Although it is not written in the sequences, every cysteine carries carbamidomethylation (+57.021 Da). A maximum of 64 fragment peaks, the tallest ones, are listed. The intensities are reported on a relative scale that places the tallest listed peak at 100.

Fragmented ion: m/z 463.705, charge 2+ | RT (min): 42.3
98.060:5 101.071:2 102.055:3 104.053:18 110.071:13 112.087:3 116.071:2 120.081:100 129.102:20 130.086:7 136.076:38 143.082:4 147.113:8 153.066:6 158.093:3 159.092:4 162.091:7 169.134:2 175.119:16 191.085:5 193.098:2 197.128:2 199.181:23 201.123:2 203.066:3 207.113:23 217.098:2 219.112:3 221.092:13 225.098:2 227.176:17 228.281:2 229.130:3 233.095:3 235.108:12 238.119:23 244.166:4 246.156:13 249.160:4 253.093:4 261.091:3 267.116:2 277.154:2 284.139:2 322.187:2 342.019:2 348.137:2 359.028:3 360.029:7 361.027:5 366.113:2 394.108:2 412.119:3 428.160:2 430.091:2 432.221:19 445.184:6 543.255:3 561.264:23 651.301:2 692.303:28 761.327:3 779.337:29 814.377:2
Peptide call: FSMEGEAR - confident
Calculated monoisotopic mass: 925.3964 Da
Protein's organism: Bombyx mori
Precursor neutral mass: 925.395 Da
Order not fixed by the main ion series: G5-E6
Peak identities: 175.119 y1, 246.156 y2, 432.221 y4, 561.264 y5, 692.303 y6, 779.337 y7, 235.108 b2, 158.093 y1-NH3, 229.130 y2-NH3, 543.255 y5-H2O, 761.327 y7-H2O, 217.098 b2-H2O, 348.137 b3-H2O, 207.113 a2, 233.095 int. ME-CO, 261.091 int. ME, 102.055 immonium E, 104.053 immonium M, 112.087 immonium R-NH3, 120.081 immonium F

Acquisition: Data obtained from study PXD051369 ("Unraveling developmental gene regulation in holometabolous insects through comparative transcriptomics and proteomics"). The sample derives from Bombyx mori. Sample conditions: material: whole animal; time: egg, freshly laid (white); stage: egg. Proteins were subjected to digestion with trypsin. The mass spectrometer used was Orbitrap Exploris 480, with HCD as the fragmentation method.